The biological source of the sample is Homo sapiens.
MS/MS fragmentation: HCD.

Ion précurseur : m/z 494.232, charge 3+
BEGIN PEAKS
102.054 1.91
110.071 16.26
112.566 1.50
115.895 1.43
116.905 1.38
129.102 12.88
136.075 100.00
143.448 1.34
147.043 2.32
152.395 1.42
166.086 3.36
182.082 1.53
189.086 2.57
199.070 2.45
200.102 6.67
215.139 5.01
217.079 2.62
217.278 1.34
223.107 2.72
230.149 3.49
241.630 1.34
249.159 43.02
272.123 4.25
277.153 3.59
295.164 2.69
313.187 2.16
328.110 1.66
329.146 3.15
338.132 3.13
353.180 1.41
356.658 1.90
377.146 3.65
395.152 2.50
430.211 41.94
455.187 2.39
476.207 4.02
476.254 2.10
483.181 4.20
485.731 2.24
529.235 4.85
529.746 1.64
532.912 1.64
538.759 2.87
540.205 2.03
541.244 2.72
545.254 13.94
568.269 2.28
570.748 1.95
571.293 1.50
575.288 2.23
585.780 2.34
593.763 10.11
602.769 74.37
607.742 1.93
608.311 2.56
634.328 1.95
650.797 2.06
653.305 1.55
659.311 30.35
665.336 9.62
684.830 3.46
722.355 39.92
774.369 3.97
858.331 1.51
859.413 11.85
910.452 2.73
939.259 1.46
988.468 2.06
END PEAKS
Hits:
1. YIN[+0.9840]TEHGGSQARF, 99%
Modifications: deamidation on N3; Chemical formula: C64H93N19O22; Backbone bonds with an ion: 8 of 12; Protein's organism: Homo sapiens; Stretches of unproven order: T4-E5, S9-R12
Matched peaks: 166.086 = y(1), 608.311 = y(5), 665.336 = y(6), 722.355 = y(7), 859.413 = y(8), 430.211 = y(8)^2, 545.254 = y(10)^2, 602.769 = y(11)^2, 659.311 = y(12)^2, 277.153 = b(2), 485.731 = y(9)-H2O^2, 593.763 = y(11)-H2O^2, 650.797 = y(12)-NH3^2, 249.159 = a(2), 200.102 = int QA, 483.181 = int N[+0.9840]TEH, 102.054 = Imm-E, 110.071 = Imm-H, 136.075 = Imm-Y